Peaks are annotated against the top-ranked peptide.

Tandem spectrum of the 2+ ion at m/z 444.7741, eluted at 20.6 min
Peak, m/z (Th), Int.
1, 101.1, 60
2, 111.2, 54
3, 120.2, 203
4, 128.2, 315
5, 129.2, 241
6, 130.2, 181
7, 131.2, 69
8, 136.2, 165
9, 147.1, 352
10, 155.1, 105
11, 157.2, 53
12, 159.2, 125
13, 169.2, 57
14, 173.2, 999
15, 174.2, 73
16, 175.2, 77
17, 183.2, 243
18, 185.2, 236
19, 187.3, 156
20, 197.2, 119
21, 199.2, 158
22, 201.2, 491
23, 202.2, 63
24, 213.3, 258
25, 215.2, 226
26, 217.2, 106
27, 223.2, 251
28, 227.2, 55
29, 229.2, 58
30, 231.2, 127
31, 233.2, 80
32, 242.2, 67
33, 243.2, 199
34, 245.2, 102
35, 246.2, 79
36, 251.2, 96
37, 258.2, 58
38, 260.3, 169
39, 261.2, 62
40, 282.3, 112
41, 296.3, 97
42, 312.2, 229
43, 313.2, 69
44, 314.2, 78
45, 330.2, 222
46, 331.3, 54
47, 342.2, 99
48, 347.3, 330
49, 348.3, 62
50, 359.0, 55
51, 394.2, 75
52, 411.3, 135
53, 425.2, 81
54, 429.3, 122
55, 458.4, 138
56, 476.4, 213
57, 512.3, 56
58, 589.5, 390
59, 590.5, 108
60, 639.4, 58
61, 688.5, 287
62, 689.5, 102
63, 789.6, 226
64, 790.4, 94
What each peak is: 147.1: y1, 260.3: y2, 347.3: y3, 476.4: y4, 589.5: y5, 688.5: y6, 789.6: y7, 201.2: b2, 242.2: y2-H2O, 330.2: y3-NH3, 458.4: y4-H2O, 183.2: b2-H2O, 282.3: b3-H2O, 173.2: a2, 590.5: y5 iso1, 689.5: y6 iso1, 790.4: y7 iso1
Hits:
* VTVLESIK (prob. 99%)
Modifications: none; Molecular formula: C40H73N9O13; Calculated monoisotopic mass: 887.5328 Da; Intensity explained: 45%; Bonds covered: 7 of 7; Protein match: ATPase family AAA domain-containing protein 3A homolog (551329, A0A7M7GJ41); Precursor neutral mass: 887.534 Da; Residues the ladder does not order: none

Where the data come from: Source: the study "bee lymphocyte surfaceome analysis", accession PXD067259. Sample organism: Apis mellifera. Sample conditions: material: hemocytes; extract: cell-surface tryptic shaving peptides. Proteolysis: trypsin. Spectra were acquired by HCD fragmentation; the instrument was Orbitrap Exploris 240. The fragment scans are low resolution (about ±0.5 m/z).